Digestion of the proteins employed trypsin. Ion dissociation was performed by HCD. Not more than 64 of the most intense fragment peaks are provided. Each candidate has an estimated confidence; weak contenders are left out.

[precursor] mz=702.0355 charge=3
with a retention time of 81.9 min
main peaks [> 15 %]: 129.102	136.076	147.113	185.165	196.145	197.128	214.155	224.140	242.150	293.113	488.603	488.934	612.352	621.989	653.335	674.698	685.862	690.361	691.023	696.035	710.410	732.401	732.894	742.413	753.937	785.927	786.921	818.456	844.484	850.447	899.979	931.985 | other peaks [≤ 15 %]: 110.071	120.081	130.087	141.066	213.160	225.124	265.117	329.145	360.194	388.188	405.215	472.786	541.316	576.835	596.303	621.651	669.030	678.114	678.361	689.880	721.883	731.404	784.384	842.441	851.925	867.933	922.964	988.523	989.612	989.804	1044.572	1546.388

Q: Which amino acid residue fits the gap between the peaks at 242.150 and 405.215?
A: A difference of 163.065 is observed; it matches tyrosine (Y), residue mass 163.063.

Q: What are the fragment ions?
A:
147.113  y1 +K
472.786  y8^2
541.316  y9^2 +H
576.835  y10^2 +A
612.352  y11^2 +A
685.862  y12^2 +M(ox)
742.413  y13^2 +L
785.927  y14^2 +S
850.447  y15^2 +E
931.985  y16^2 +Y
988.523  y17^2 +L
242.150  b2 +QL
405.215  b3 +Y
922.964  b16^2
129.102  y1-18
130.087  y1-17
710.410  y13-64^2
818.456  y15-64^2
899.979  y16-64^2
224.140  b2-18
225.124  b2-17
388.188  b3-17
214.155  a2
696.035  parent-18^3
185.165  VI-28 internal
213.160  VI internal
265.117  YE-28 internal
293.113  YE internal
110.071  imm H
136.076  imm Y

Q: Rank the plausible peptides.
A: QLYESLM(ox)AAHASRDRVIK 99%

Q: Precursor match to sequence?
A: The error is -2.3 ppm, given a calculated m/z of 702.0371.

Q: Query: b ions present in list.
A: b2, b3 and b16.

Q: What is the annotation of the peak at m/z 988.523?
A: Ion: y17^2. m/z: 988.523. Corresponds to the last 17 residues (LYESLMAAHASRDRVIK), charge 2+.

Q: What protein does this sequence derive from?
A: Protein MIX23 (MIX23, Q4VC31), residues 55 to 72.